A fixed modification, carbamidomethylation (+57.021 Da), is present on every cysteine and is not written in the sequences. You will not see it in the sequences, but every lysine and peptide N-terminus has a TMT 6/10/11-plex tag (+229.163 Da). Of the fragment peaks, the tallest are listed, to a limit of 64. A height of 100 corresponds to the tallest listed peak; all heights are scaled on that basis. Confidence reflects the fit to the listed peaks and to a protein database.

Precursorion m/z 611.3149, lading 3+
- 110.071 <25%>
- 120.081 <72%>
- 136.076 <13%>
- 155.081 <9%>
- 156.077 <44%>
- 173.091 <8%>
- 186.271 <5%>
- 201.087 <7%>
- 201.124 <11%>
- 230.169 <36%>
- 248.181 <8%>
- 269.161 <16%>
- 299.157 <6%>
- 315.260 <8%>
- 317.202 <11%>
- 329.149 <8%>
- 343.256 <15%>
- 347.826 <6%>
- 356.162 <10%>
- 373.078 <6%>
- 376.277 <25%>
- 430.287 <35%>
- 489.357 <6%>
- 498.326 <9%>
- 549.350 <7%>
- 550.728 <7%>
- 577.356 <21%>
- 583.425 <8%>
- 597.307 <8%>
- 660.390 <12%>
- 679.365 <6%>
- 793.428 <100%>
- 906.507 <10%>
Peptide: SLFTDLEAENDVLH
Confidence: firm, 99%
Modified residues: only the fixed ones; Chemical formula: C78[13C]4H127N18[15N]O28; Error: +1.4 ppm; Intensity explained: 70%; Backbone bonds with an ion: 8 of 13; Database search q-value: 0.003; Protein: Alpha-2-macroglobulin (A2M, P01023); Position in protein: 72-85; Organism: Homo sapiens; Residues the ladder does not order: T4-D5, E7-E9, N10-V12
Matched peaks:
- 110.071 <25%> imm H
- 120.081 <72%> imm F
- 136.076 <13%> none
- 155.081 <9%> none
- 156.077 <44%> y1
- 173.091 <8%> int. EA-28
- 186.271 <5%> none
- 201.087 <7%> int. EA
- 201.124 <11%> none
- 230.169 <36%> tag ion
- 248.181 <8%> none
- 269.161 <16%> y2
- 299.157 <6%> y5^2
- 315.260 <8%> none
- 317.202 <11%> b1
- 329.149 <8%> none
- 343.256 <15%> none
- 347.826 <6%> none
- 356.162 <10%> none
- 373.078 <6%> none
- 376.277 <25%> none
- 430.287 <35%> b2
- 489.357 <6%> none
- 498.326 <9%> none
- 549.350 <7%> none
- 550.728 <7%> none
- 577.356 <21%> b3
- 583.425 <8%> none
- 597.307 <8%> none
- 660.390 <12%> b4-18
- 679.365 <6%> none
- 793.428 <100%> b5
- 906.507 <10%> b6

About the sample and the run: The specimen is from Homo sapiens. Sample details: material: vitreous humor. Digestion: trypsin. Instrument and fragmentation method: Orbitrap Exploris 480, HCD.